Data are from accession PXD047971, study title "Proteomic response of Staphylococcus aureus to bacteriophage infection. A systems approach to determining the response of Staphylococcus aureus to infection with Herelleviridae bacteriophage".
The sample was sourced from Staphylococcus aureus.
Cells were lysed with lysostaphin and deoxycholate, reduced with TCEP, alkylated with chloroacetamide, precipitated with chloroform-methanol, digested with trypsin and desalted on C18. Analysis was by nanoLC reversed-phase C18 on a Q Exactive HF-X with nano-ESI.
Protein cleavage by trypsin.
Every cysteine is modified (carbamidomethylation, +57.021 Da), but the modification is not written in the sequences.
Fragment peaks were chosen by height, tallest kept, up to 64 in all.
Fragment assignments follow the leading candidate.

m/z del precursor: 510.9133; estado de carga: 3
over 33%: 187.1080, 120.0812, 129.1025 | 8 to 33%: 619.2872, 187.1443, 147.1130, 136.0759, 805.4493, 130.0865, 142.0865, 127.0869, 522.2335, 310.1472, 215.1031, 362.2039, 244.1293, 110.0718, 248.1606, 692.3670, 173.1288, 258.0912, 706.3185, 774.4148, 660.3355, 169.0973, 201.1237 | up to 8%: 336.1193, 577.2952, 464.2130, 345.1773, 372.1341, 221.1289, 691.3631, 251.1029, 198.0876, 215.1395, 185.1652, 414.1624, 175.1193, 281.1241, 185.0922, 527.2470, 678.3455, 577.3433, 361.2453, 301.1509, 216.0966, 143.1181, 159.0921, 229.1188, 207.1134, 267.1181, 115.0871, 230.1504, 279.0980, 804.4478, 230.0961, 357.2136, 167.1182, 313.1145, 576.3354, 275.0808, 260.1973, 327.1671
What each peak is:
mz,ion
147.1130,y1 +K
248.1606,y2 +T
362.2039,y3 +N
522.2335,y4 +C
619.2872,y5 +P
310.1472,y5 2+
706.3185,y6 +S
244.1293,b2 +KD
464.2130,b4 +YG
577.2952,b5 +L
678.3455,b6 +T
129.1025,y1-H2O
130.0865,y1-NH3
230.1504,y2-H2O
345.1773,y3-NH3
660.3355,b6-H2O
336.1193,DYG internal
372.1341,PCN internal
120.0812,imm(F)
136.0759,imm(Y)
Ranking: {"KDYGLTFSPCNTK": "99%"}
Mods: only the fixed ones; Elemental formula: C67H103N17O22S; Theoretical neutral mass: 1529.7184 Da; Precursor error: -0.2 ppm; Intensity explained: 46%; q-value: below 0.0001; Organism: Staphylococcus aureus; Neutral mass: 1529.718 Da
Probable second peptide in the scan: DVLDNTTLK (2+), giving b2 215.1031, y2 260.1973, y3 361.2453, y5 576.3354, y6 691.3631, y7 804.4478